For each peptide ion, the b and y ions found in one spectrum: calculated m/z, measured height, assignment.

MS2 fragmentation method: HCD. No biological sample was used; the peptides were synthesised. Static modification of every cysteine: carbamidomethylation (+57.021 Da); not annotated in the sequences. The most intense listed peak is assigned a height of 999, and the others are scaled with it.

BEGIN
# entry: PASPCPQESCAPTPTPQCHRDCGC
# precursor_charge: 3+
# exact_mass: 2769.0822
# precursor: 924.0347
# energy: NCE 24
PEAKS
	[169.097, 268] <b2>
	[256.129, 578] <b3>
	[511.128, 65] <y4>
	[513.213, 223] <b5>
	[595.218, 289] <y9^2>
	[694.269, 464] <y11^2>
	[793.319, 255] <y13^2>
	[804.288, 97] <y6>
	[867.367, 63] <b8>
	[908.853, 88] <y15^2>
	[952.369, 158] <y16^2>
	[1016.890, 61] <y17^2>
	[1129.446, 753] <y19^2>
	[1185.466, 160] <b11>
	[1189.430, 218] <y9>
	[1209.461, 100] <y20^2>
	[1257.987, 999] <y21^2>
	[1301.503, 227] <y22^2>
	[1337.022, 89] <y23^2>
	[1383.567, 67] <b13>
	[1387.530, 162] <y11>
	[1488.578, 58] <y12>
END

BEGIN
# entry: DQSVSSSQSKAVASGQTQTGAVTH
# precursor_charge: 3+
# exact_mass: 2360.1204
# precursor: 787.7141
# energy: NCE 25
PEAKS
	[129.066, 19] <y2^2>
	[156.077, 150] <y1>
	[244.093, 682] <b2>
	[257.124, 188] <y2>
	[331.125, 268] <b3>
	[356.193, 115] <y3>
	[407.706, 67] <y8^2>
	[427.230, 54] <y4>
	[430.193, 96] <b4>
	[471.736, 49] <y9^2>
	[484.251, 226] <y5>
	[500.246, 45] <y10^2>
	[517.225, 69] <b5>
	[517.741, 68] <b10^2>
	[543.762, 103] <y11^2>
	[553.260, 259] <b11^2>
	[579.281, 135] <y12^2>
	[585.299, 292] <y6>
	[602.794, 110] <b12^2>
	[604.257, 17] <b6>
	[628.815, 33] <y13^2>
	[638.312, 107] <b13^2>
	[664.334, 28] <y14^2>
	[681.828, 78] <b14^2>
	[691.289, 11] <b7>
	[710.339, 33] <b15^2>
	[713.358, 170] <y7>
	[728.381, 46] <y15^2>
	[771.897, 70] <y16^2>
	[774.368, 69] <b16^2>
	[814.405, 363] <y8>
	[819.348, 23] <b8>
	[824.892, 111] <b17^2>
	[835.926, 43] <y17^2>
	[879.442, 139] <y18^2>
	[888.922, 23] <b18^2>
	[906.380, 29] <b9>
	[922.958, 256] <y19^2>
	[939.445, 43] <b19^2>
	[942.464, 99] <y9>
	[966.474, 999] <y20^2>
	[999.485, 245] <y10>
	[1003.475, 23] <b21^2>
	[1016.009, 241] <y21^2>
	[1059.525, 576] <y22^2>
	[1086.517, 245] <y11>
	[1105.512, 148] <b11>
	[1157.555, 229] <y12>
	[1204.580, 125] <b12>
	[1256.623, 25] <y13>
	[1275.618, 67] <b13>
	[1327.660, 14] <y14>
	[1362.650, 24] <b14>
END

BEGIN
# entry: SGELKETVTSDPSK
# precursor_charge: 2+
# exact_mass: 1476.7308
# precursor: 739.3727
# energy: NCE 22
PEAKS
	[147.113, 35] <y1>
	[274.103, 155] <b3>
	[331.198, 999] <y3>
	[387.187, 142] <b4>
	[446.225, 53] <y4>
	[515.282, 73] <b5>
	[533.257, 65] <y5>
	[546.283, 86] <y10^2>
	[602.825, 347] <y11^2>
	[622.804, 19] <b12^2>
	[634.304, 147] <y6>
	[644.325, 114] <b6>
	[667.346, 73] <y12^2>
	[695.857, 30] <y13^2>
	[733.373, 83] <y7>
	[745.373, 77] <b7>
	[834.420, 153] <y8>
	[844.441, 138] <b8>
	[945.489, 66] <b9>
	[963.463, 322] <y9>
	[1091.558, 136] <y10>
	[1147.548, 761] <b11>
	[1204.642, 36] <y11>
	[1331.633, 34] <b13>
END